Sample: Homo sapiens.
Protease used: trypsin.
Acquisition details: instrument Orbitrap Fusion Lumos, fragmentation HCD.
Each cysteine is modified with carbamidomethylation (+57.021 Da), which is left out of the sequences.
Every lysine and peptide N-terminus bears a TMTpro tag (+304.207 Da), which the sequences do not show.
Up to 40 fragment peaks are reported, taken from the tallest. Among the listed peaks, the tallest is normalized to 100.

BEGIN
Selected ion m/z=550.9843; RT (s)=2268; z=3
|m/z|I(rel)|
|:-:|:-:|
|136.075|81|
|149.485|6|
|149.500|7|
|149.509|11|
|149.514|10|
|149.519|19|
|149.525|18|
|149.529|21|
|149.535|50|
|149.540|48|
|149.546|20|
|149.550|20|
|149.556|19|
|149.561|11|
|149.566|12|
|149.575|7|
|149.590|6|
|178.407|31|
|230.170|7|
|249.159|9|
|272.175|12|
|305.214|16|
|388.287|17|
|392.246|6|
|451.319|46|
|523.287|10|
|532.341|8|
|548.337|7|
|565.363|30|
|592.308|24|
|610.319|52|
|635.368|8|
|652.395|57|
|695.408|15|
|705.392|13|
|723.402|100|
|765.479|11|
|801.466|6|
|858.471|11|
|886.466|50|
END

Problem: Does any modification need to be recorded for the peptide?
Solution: Modifications to report: none.

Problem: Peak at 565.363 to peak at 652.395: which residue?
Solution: The peaks are 87.032 apart, matching serine (S) with residue mass 87.032.

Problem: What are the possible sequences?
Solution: SMSLYLSNK (0.99)

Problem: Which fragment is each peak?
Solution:
y1: 451.319
y2: 565.363
y3: 652.395
y4: 765.479
b1: 392.246
b2: 523.287
b3: 610.319
b4: 723.402
b5: 886.466
y2-NH3: 548.337
y3-NH3: 635.368
b3-H2O: 592.308
b4-H2O: 705.392
a4: 695.408
a5: 858.471
immonium Y: 136.075
whole tag: 305.214

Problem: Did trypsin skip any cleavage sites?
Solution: The peptide contains none.

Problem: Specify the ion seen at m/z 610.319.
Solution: The annotation at m/z 610.319 is b3, which stands for the first 3 residues (SMS), charge 1+.